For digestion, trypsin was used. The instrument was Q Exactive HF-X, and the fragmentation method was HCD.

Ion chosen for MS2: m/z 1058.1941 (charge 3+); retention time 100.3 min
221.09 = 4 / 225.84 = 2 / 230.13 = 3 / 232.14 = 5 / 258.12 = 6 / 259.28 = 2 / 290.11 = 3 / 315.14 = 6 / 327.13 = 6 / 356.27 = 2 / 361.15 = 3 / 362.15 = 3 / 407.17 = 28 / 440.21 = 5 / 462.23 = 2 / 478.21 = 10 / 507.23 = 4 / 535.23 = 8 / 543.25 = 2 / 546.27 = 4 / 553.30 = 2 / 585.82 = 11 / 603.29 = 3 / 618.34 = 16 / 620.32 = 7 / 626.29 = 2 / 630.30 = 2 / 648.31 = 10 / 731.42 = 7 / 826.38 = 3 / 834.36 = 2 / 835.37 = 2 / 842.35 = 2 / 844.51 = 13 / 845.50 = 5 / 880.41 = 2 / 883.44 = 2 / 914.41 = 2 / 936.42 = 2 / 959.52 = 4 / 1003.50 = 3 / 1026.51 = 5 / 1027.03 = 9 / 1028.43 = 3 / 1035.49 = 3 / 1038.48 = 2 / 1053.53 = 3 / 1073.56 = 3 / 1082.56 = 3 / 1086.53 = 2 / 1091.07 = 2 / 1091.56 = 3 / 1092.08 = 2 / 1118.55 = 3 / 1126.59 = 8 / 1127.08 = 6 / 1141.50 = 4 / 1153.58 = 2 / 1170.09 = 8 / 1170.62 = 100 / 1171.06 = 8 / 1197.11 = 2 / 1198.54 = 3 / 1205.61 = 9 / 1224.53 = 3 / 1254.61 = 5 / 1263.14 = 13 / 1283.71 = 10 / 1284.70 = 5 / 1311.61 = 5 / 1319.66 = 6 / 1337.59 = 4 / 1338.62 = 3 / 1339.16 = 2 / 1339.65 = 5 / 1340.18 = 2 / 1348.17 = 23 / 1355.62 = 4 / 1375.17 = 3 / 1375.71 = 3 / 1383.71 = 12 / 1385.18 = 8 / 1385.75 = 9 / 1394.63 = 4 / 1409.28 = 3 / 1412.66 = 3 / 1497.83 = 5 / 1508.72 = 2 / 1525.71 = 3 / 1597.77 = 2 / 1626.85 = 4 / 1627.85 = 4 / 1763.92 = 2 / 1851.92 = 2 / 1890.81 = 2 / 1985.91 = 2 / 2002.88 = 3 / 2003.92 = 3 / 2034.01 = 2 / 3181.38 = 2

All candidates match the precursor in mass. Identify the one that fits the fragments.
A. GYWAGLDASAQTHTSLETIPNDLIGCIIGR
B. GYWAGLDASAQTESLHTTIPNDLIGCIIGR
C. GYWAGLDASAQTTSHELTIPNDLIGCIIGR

Answer C: GYWAGLDASAQTTSHELTIPNDLIGCIIGR. b and y ions matched: 23 for A, 23 for B and 25 for C.

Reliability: 99%
Fragment matches:
b2 221.09
int(WA-CO) 230.13
y2 232.14
int(WA) 258.12
int(WAG) 315.14
int(PND) 327.13
b3 407.17
int(IPND) 440.21
b4 478.21
a5 507.23
b5 535.23
int(PNDLI) 553.30
y11^2 585.82
y6 618.34
b6-H2O 630.30
b6 648.31
y7 731.42
y8 844.51
b18-H2O^2 936.42
y9 959.52
y19^2 1027.03
y10 1073.56
y20-NH3^2 1082.56
y20^2 1091.07
y20^2 iso1 1091.56
y21^2 1126.59
y11-NH3 1153.58
y22^2 1170.09
y11 1170.62
y23-NH3^2 1197.11
y23^2 1205.61
y24-NH3^2 1254.61
y24^2 1263.14
y12 1283.71
y25^2 1319.66
y26-H2O^2 1339.16
y26-NH3^2 1339.65
y26^2 1348.17
y27-NH3^2 1375.17
y27^2 1383.71
y14 1497.83
y15 1626.85
y15 iso1 1627.85
y16 1763.92
b19-NH3 1985.91